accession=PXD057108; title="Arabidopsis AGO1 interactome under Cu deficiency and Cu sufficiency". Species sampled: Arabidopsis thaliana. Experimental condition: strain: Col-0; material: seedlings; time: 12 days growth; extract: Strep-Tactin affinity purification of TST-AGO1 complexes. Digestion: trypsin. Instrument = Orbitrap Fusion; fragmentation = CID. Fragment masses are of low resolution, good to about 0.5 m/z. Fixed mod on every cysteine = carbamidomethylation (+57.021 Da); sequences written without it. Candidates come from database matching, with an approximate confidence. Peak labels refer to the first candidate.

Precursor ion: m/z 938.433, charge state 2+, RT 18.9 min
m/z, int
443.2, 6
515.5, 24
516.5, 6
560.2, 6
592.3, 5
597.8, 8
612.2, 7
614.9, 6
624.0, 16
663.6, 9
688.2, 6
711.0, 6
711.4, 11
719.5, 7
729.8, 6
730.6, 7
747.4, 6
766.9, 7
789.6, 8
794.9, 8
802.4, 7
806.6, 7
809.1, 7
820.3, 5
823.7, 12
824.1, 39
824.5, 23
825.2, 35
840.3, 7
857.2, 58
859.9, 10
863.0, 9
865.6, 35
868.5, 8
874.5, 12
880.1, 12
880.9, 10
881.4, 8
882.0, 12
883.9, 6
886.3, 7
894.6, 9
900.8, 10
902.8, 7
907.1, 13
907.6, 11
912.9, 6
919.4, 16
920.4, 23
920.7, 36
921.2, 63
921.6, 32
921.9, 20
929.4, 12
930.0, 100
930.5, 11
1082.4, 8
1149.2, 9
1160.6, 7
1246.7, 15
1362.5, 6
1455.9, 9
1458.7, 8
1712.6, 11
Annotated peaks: 789.6 [y6] | 1246.7 [y10] | 624.0 [y10++] | 1458.7 [y12 +PD] | 729.8 [y12++] | 809.1 [y14++ +SA] | 874.5 [y15++ +M] | 515.5 [b5] | 614.9 [y10-H2O++] | 612.2 [b6-H2O] | 1712.6 [b15-NH3] | 865.6 [b15++ or y15-H2O++] | 929.4 [parent-H2O++] | 516.5 [b5 isotope]
First choice: QMSAPDQEAERNDKEK (0.99)
Modified residues: none; Formula: C74H122N24O31S; Monoisotopic mass: 1874.8429 Da; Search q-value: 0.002; Residues whose order the peaks leave open: S3-A4, Q7-E10, R11-K16